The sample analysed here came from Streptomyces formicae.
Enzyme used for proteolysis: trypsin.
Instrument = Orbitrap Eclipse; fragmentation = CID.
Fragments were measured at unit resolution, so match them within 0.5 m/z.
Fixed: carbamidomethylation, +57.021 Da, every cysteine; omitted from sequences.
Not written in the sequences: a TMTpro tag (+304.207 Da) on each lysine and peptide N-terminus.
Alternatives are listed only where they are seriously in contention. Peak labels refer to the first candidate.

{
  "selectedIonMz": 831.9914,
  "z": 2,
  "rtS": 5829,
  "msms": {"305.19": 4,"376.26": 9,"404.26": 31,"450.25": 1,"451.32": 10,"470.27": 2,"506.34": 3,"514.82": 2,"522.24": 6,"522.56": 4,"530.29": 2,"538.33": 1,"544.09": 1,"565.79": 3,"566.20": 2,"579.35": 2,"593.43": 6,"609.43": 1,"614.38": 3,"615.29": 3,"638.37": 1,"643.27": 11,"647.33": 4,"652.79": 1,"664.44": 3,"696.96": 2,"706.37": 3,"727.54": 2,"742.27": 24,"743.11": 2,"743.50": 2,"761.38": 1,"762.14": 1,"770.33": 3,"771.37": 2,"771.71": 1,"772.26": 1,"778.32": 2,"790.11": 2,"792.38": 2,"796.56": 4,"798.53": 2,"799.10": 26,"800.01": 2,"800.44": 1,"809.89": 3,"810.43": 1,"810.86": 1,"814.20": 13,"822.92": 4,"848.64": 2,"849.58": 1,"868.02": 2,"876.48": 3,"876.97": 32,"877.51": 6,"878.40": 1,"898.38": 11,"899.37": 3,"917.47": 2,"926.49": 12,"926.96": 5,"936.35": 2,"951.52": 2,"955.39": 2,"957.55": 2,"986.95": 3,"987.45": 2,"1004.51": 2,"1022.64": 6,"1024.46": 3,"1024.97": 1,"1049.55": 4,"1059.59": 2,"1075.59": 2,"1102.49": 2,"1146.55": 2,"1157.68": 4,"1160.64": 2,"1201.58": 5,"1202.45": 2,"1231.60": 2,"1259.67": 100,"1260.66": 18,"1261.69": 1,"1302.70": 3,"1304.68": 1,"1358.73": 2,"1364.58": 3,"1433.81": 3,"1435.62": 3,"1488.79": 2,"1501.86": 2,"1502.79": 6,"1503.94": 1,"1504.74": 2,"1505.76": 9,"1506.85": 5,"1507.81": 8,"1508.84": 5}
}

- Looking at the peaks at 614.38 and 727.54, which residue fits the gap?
  A residue mass of 113.08, that of leucine or isoleucine (L/I), matches the observed gap of 113.16.

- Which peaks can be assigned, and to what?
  [(506.34, "y4"), (706.37, "y6 +AE"), (936.35, "y8 +TE"), (1049.55, "y9 +I"), (1259.67, "y11 +PI"), (404.26, "b1 +V"), (614.38, "b3 +PI"), (727.54, "b4 +I"), (1157.68, "b8"), (376.26, "a1"), (1260.66, "y11 13C")]

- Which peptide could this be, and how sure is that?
  VPIITEAEFLAR
Match confidence: confident, 99%

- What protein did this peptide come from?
  Ribonuclease E/G (J4032_29995, A0ABY3WR63), residues 661 to 672; the same sequence is also encoded elsewhere (other genes: 1).

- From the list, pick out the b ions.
  b1, b3, b4 and b8.

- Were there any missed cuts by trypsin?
  Missed sites: 0.